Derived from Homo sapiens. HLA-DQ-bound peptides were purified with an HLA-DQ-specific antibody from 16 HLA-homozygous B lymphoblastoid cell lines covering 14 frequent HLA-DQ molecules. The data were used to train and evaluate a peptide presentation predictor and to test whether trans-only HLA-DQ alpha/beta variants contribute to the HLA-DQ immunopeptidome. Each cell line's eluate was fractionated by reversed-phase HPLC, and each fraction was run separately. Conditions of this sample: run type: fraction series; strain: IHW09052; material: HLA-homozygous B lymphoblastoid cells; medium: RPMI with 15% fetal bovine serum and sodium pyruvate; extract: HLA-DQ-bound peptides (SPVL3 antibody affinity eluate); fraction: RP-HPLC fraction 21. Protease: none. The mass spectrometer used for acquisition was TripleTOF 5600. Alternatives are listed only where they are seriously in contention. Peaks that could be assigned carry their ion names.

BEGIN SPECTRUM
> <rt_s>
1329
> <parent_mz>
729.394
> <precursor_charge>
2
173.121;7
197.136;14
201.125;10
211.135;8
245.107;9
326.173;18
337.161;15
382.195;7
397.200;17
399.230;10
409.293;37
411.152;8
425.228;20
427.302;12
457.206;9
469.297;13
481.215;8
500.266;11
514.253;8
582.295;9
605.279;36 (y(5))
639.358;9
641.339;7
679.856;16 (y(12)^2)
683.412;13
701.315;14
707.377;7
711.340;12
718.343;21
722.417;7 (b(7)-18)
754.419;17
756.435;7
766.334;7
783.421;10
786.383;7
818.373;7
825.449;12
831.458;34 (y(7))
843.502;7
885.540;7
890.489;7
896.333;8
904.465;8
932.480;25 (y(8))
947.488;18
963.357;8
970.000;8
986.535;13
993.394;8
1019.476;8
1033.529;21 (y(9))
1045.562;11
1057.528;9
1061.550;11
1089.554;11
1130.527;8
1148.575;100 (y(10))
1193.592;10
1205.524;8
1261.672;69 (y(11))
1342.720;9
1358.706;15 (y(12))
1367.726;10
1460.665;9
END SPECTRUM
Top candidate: VPIDTTIIMNGRQ, probability 99%
Modified residues: none; Monoisotopic mass: 1456.7708 Da; Bonds covered: 7 of 12; Species: Homo sapiens; Measured neutral mass: 1456.773 Da